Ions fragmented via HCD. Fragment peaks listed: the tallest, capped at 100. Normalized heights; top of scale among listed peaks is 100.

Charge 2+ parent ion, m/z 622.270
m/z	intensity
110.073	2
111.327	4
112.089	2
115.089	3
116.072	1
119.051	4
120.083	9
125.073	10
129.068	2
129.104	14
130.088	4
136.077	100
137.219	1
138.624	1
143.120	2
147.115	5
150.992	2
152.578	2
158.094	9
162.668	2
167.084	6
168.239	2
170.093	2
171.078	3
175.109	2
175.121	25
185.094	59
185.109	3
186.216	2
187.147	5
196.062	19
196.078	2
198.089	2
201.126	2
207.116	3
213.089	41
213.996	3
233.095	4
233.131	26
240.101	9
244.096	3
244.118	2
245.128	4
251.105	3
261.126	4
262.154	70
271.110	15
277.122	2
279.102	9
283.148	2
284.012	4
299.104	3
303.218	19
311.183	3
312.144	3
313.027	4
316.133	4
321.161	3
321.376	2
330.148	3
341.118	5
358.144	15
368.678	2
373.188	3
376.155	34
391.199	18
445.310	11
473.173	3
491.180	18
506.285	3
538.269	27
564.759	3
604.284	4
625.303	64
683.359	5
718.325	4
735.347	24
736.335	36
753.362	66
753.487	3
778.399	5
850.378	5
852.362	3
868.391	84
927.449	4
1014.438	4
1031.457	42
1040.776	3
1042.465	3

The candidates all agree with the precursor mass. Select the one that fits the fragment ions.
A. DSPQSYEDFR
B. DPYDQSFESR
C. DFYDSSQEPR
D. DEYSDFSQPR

The answer is DPYDQSFESR, option B. The b and y ion matches total 2 for A, 12 for B, 2 for C and 2 for D.

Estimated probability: 0.99
Fragment annotation:
112.089: imm. R-NH3
120.083: imm. F
136.077: imm. Y
158.094: y1-NH3+
175.121: y1+
185.094: a2+
213.089: b2+
233.131: int PY-CO
244.096: int DQ
245.128: y2-NH3+
251.105: int YD-CO
261.126: int PY
262.154: y2+
277.122: int FE
279.102: int YD
358.144: b3-H2O+
373.188: y3-H2O+
376.155: b3+
391.199: y3+
473.173: b4-H2O+
491.180: b4+
538.269: y4+
564.759: y9++
625.303: y5+
735.347: y6-H2O+
736.335: y6-NH3+
753.362: y6+
850.378: y7-H2O+
868.391: y7+
1014.438: y8-NH3+
1031.457: y8+